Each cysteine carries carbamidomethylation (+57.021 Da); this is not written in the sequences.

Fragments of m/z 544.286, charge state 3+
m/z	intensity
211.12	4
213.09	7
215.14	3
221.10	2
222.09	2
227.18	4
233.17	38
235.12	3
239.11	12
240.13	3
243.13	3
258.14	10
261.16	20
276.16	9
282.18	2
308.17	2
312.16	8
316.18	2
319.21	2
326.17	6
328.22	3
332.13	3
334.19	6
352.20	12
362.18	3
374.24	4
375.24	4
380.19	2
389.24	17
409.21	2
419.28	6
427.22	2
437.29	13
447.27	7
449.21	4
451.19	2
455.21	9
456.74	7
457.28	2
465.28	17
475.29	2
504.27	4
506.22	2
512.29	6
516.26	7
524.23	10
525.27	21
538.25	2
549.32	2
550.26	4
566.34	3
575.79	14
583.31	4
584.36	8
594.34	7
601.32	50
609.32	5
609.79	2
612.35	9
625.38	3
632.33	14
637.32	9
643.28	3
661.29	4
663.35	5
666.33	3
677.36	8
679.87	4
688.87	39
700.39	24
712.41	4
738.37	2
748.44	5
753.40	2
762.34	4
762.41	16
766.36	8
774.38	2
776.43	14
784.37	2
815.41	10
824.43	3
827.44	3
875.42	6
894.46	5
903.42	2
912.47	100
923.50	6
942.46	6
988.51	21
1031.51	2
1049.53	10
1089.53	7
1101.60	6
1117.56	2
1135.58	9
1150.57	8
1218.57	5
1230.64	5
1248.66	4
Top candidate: ISVLEFDDSIHSLR
Confidence: very likely, 90%
PTMs: none; Monoisotopic mass: 1629.8362 Da; Backbone bonds with an ion: 9 of 13; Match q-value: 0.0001
Peak annotations:
375.24: y3
512.29: y4
625.38: y5
712.41: y6
827.44: y7
942.46: y8
1089.53: y9
1218.57: y10
609.79: y10++
666.33: y11++
282.18: b3-H2O

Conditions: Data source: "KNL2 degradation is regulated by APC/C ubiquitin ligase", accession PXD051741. organism=Arabidopsis thaliana. Protease for the digest: trypsin. Analysis was carried out on maXis.